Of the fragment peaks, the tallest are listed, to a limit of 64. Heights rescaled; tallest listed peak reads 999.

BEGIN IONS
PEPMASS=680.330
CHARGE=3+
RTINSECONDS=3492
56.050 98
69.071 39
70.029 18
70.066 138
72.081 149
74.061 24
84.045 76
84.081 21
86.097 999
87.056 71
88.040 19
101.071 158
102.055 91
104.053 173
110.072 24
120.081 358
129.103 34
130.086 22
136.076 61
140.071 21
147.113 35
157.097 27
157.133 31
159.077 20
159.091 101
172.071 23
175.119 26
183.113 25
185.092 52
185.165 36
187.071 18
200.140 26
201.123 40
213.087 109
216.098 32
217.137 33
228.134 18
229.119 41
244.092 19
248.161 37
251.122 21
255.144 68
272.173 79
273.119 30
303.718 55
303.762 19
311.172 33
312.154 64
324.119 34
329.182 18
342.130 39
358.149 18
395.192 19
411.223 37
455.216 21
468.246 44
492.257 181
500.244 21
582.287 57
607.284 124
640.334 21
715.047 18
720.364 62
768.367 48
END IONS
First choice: ETELNTGNIDAIWNGYTK
Chance of being right: 0.90
Other possibilities: none
Calculated monoisotopic mass: 2037.9643 Da; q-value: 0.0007; Residues whose order the peaks leave open: E1-I12
Peak identities: y_1 147.113, y_1^2 74.061, y_2 248.161, y_3 411.223, y_4 468.246, y_5 582.287, y_6 768.367, y_1-18 129.103, y_1-17 130.086, b_2-18 213.087, b_3-18 342.130, b_4-18 455.216, a_1 102.055, internal NTG 273.119, internal LNT-18 311.172, internal LNT 329.182, internal WNG 358.149, imm E-18 84.045, imm K-17 84.081, imm L/I 86.097, imm N 87.056, imm D 88.040, imm Y 136.076, imm W 159.091

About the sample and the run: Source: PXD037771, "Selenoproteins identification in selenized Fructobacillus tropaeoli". The sample comes from Fructobacillus tropaeoli. Conditions of this sample: strain: CRL 2034; material: cell-free extract; medium: MRSf; time: 24 h growth; extract: size-exclusion chromatography selenium peak fraction, trypsin digest. For digestion, trypsin was used. Spectra were acquired by HCD fragmentation; the instrument was Q Exactive HF.